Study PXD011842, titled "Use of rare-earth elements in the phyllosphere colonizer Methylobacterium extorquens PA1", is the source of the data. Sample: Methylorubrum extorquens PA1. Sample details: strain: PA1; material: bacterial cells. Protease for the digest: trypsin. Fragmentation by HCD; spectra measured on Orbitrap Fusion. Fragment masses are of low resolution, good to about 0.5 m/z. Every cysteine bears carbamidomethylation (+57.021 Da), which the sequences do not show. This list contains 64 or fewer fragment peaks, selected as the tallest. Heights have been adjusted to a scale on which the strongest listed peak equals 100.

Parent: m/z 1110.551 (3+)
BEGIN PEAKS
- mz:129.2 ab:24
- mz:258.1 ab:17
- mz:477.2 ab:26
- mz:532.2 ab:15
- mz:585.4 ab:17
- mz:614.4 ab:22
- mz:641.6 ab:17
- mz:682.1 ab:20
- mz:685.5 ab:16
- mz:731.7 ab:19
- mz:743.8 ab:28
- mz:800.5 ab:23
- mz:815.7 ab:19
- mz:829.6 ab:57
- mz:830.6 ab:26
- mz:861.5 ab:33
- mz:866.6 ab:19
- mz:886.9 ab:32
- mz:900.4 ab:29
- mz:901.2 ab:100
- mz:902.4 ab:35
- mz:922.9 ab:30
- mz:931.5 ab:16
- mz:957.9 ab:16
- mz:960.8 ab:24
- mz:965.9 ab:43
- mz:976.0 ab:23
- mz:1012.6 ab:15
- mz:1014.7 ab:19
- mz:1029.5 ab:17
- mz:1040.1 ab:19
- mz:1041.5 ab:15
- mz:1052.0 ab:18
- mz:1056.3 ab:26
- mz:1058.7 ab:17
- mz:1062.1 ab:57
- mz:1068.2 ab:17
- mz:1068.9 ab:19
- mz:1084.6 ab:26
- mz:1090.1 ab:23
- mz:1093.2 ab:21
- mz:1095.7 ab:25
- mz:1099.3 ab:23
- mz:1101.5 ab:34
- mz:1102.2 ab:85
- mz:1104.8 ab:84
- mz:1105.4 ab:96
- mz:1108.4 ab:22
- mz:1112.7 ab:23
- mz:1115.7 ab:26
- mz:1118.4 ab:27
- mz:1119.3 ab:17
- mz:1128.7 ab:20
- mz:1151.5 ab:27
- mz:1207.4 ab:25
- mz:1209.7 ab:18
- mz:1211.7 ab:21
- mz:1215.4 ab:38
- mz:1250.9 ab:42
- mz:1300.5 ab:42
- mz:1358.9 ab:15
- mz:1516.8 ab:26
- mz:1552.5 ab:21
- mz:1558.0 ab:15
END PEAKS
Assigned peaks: y1-H2O at 129.2, y4 at 477.2, b6-NH3 at 585.4, y5 at 614.4, y19+++ at 682.1, y6 at 685.5, b15++ or y13++ at 743.8, y15++ at 829.6, y16++ at 886.9, b19++ or y17++ at 922.9, y18++ at 965.9, b10-NH3 at 1012.6, b10 at 1029.5, y9-NH3 at 1041.5, b21++ at 1052.0, y9 at 1058.7, b31+++ at 1062.1, y31+++ at 1068.2, b22-H2O++ at 1099.3, y21++ at 1101.5, parent-H2O+++ at 1104.8, b22++ at 1108.4, y10 at 1115.7, b11 at 1128.7, y22++ at 1151.5, y11-NH3 at 1211.7, y23++ at 1215.4, y24++ at 1250.9, y25++ at 1300.5, b27++ at 1358.9, b16 at 1558.0
ID: KVASSEEVAQVGTISAN(deam)GDKEIGEMIAHAMQK, 0.85
PTMs: deamidation on N17; Formula: C139H233N39O51S2; Theoretical neutral mass: 3328.6279 Da; Bond coverage: 17 of 31; Order taken from the database: V2-E7, G12-T13, S15-A16, G18-E21, E24-I26, A29-Q31